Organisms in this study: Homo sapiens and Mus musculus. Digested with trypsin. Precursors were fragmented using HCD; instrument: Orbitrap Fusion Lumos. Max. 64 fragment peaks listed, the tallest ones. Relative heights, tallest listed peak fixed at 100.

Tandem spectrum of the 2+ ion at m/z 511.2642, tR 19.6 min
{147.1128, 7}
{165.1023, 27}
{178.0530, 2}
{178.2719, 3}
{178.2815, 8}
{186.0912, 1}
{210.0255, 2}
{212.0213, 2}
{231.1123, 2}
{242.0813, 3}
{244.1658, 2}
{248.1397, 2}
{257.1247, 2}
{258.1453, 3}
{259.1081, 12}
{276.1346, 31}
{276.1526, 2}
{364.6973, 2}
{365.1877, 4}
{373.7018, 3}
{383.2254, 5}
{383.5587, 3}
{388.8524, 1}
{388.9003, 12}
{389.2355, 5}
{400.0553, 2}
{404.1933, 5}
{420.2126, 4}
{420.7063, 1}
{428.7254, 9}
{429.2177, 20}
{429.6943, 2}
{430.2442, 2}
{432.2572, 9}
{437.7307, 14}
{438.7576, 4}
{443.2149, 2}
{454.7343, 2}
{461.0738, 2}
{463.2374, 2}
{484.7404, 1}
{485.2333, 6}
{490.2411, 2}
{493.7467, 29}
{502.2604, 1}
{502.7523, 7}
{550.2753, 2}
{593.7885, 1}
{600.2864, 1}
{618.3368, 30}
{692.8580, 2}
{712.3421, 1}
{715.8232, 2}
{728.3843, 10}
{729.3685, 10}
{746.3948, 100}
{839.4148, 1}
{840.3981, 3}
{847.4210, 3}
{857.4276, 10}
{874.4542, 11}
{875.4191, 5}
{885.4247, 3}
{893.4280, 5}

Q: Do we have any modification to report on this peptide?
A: No reportable modification.

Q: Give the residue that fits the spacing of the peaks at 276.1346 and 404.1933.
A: It works out to 128.0587, which fits glutamine (Q) (residue mass 128.0586).

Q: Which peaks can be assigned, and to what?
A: {"y1": 147.1128, "y2": 276.1526, "y3": 432.2572, "y4": 618.3368, "y5": 746.3948, "y5²⁺": 373.7018, "y6": 874.4542, "y6²⁺": 437.7307, "b2": 276.1346, "b3": 404.1933, "b6": 875.4191, "y2-H2O": 258.1453, "y5-H2O": 728.3843, "y5-NH3": 729.3685, "y5-H2O²⁺": 364.6973, "y5-NH3²⁺": 365.1877, "y6-NH3": 857.4276, "y6-H2O²⁺": 428.7254, "y6-NH3²⁺": 429.2177, "b2-NH3": 259.1081, "b6-NH3²⁺": 429.6943, "a2": 248.1397, "a6": 847.4210, "prec-H2O²⁺": 502.2604, "prec-NH3²⁺": 502.7523, "internal QQ": 257.1247, "internal QWRE": 600.2864}

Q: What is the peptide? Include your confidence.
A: FQQWREK
Confidence: secure, 99%

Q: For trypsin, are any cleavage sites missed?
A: Missed cleavage count: 1; located after R5.

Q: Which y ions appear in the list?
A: y1, y2, y3, y4, y5 and y6.